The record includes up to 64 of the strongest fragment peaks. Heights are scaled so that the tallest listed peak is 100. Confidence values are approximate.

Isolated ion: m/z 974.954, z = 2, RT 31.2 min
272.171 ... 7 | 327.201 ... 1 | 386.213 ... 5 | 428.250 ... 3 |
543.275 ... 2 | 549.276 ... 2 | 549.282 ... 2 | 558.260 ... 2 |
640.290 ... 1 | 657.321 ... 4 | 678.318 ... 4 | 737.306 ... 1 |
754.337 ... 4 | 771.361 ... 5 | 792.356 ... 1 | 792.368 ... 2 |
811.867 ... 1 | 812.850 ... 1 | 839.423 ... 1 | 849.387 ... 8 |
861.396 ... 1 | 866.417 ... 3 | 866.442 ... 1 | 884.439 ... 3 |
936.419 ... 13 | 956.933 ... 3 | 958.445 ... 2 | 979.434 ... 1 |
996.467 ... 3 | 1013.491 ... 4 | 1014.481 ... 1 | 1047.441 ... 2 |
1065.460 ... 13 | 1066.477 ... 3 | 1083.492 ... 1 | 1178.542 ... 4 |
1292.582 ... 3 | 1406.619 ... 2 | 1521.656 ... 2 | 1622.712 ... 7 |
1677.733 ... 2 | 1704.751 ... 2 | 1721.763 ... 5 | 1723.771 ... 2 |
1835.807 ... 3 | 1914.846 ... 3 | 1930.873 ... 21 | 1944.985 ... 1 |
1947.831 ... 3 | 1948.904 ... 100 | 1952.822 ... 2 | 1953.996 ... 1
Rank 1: INVTN[+0.9840]NNLESGNEYNPR, probability 0.98
Modifications: deamidation on N5
Formula: C80H125N25O32
Calculated mass: 1947.8922 Da
Matched intensity: 80%
Precursor neutral mass: 1947.893 Da
Order taken from the database: P16-R17
Fragment matches:
| m/z | ion |
|---|---|
| 272.171 | y2 |
| 327.201 | b3 |
| 386.213 | y3 |
| 428.250 | b4 |
| 543.275 | b5 |
| 549.276 | y4 |
| 640.290 | b6-NH3 |
| 657.321 | b6 |
| 678.318 | y5 |
| 754.337 | b7-NH3 |
| 771.361 | b7 |
| 792.368 | y6 |
| 811.867 | y14++ |
| 849.387 | y7 |
| 861.396 | y15++ |
| 866.442 | b8-H2O |
| 884.439 | b8 |
| 936.419 | y8 |
| 996.467 | b9-NH3 |
| 1013.491 | b9 |
| 1047.441 | y9-H2O |
| 1065.460 | y9 |
| 1083.492 | b10-NH3 |
| 1178.542 | y10 |
| 1292.582 | y11 |
| 1406.619 | y12 |
| 1521.656 | y13 |
| 1622.712 | y14 |
| 1677.733 | b15 |
| 1704.751 | y15-NH3 |
| 1721.763 | y15 |
| 1835.807 | y16 |
| 1948.904 | parent |

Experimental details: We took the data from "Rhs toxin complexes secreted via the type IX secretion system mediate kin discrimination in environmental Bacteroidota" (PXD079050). Species sampled: Chryseobacterium nematophagum. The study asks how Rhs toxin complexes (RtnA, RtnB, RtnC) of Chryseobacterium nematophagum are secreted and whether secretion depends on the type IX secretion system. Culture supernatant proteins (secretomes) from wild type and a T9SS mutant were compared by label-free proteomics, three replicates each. Recorded for this sample: material: culture supernatant (secreted proteins); genotype: wild type; time: overnight culture; extract: TCA precipitation. The protease used was trypsin. Instrument = timsTOF HT.